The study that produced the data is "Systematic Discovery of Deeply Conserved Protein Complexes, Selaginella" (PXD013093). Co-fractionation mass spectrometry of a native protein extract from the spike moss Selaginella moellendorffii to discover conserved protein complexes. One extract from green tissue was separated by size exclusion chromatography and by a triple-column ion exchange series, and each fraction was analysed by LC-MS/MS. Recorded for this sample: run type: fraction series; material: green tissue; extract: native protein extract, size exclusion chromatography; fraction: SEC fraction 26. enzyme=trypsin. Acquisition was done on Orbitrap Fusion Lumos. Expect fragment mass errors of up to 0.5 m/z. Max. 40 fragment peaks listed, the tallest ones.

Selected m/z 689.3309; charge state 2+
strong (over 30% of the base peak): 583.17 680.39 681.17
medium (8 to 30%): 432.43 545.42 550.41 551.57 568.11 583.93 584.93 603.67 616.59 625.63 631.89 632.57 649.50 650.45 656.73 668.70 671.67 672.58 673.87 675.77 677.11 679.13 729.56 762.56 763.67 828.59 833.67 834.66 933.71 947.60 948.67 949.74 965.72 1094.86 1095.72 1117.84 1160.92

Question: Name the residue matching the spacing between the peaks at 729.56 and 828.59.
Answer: The residue mass of valine (V) is 99.07, which matches the gap of 99.03.

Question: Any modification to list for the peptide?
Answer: None to report.

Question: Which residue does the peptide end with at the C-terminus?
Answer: Lysine (K)

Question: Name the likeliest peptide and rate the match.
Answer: DGAWDALVHEHK
Confidence: 99%
Alternative assignments: none found

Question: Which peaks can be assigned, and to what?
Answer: 545.42 is b5; 550.41 is y4; 551.57 is y4 isotope; 568.11 is y9 2+; 603.67 is y10 2+; 616.59 is b11 2+ or b6; 649.50 is y5; 680.39 is precursor-H2O 2+; 729.56 is b7; 762.56 is y6; 828.59 is b8; 833.67 is y7; 947.60 is b9-H2O; 948.67 is y8; 949.74 is y8 isotope; 965.72 is b9

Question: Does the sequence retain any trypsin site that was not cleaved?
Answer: None were missed.

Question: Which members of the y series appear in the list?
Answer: y4, y5, y6, y7, y8, y9 and y10.

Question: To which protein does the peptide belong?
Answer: PRISE-like Rossmann-fold domain-containing protein (SELMODRAFT_160458, D8T2R3), residues 289 to 300.